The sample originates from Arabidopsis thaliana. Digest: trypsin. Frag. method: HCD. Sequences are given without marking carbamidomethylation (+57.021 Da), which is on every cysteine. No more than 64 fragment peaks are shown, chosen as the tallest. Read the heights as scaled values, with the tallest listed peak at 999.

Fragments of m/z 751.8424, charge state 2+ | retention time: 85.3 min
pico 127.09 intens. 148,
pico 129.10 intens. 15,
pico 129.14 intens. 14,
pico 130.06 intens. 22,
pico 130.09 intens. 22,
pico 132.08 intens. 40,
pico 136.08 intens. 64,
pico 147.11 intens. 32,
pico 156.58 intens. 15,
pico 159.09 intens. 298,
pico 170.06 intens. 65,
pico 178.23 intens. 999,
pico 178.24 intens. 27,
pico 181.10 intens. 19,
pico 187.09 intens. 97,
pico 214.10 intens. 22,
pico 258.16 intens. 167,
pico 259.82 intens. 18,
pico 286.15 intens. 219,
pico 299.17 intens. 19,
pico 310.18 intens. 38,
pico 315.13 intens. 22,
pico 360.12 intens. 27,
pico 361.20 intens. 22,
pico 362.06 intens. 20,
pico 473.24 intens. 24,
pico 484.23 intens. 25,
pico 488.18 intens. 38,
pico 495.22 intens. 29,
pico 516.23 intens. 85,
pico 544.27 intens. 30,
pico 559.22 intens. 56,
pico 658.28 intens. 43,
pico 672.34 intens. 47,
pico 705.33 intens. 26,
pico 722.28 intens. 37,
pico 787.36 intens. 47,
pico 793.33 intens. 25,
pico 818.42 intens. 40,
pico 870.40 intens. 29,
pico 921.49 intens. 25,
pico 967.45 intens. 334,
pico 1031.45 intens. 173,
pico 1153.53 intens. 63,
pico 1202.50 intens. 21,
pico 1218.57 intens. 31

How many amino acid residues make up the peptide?
11 residues.

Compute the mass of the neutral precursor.
1501.670 Da, the result of (m/z minus 1.00728) times 2.

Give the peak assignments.
- 147.11: y1
- 310.18: y2
- 473.24: y3
- 544.27: y4
- 672.34: y5
- 787.36: y6
- 1031.45: y8
- 516.23: y8++
- 286.15: b2
- 129.10: y1-H2O
- 130.09: y1-NH3
- 870.40: y7-CH4SO
- 967.45: y8-CH4SO
- 484.23: y8-CH4SO++
- 1153.53: y9-CH4SO
- 258.16: a2
- 315.13: int(DQA)
- 360.12: int(PM(ox)D)
- 488.18: int(PM(ox)DQ)
- 559.22: int(PM(ox)DQA)
- 722.28: int(PM(ox)DQAY)
- 136.08: Y immonium
- 159.09: W immonium

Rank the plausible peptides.
VWWPM(ox)DQAYYK (confidence 98%)

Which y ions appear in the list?
y1, y2, y3, y4, y5, y6 and y8.

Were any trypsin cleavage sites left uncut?
Zero.

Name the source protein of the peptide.
Sister chromatid cohesion protein PDS5 homolog C (PDS5C, Q8GUP3), residues 615 to 625 (other genes whose proteins hold it: 1).